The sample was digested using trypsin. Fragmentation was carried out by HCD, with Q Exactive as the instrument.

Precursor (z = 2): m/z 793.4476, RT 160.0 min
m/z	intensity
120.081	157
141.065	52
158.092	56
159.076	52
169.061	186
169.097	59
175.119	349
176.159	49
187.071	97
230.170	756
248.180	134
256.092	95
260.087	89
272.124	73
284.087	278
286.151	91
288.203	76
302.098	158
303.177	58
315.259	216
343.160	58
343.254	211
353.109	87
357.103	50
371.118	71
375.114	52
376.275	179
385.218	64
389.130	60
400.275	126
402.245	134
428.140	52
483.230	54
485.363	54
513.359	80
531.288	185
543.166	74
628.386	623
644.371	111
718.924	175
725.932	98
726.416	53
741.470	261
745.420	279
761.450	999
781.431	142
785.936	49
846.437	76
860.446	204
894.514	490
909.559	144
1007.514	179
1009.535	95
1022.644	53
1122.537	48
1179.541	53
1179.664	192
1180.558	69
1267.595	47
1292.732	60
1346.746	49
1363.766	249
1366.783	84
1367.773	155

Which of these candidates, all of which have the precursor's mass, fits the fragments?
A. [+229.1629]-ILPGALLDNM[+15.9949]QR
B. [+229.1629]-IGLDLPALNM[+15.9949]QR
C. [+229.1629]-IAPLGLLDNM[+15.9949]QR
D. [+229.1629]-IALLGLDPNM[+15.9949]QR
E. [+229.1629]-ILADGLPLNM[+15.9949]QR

Option: B; peptide: [+229.1629]-IGLDLPALNM[+15.9949]QR. For the b and y ions, the match counts are 4 for A, 9 for B, 4 for C, 4 for D and 5 for E.

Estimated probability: 99%
Identified fragments:
* 158.09 = y1-NH3
* 175.12 = y1
* 230.17 = whole tag
* 286.15 = y2-NH3
* 303.18 = y2
* 315.26 = a1
* 343.25 = b1
* 400.28 = b2
* 485.36 = a3
* 513.36 = b3
* 628.39 = b4
* 741.47 = b5
* 761.45 = precursor-CH4SO++
* 781.43 = y7-CH4SO
* 894.51 = y8-CH4SO
* 909.56 = b7
* 1009.54 = y9-CH4SO
* 1022.64 = b8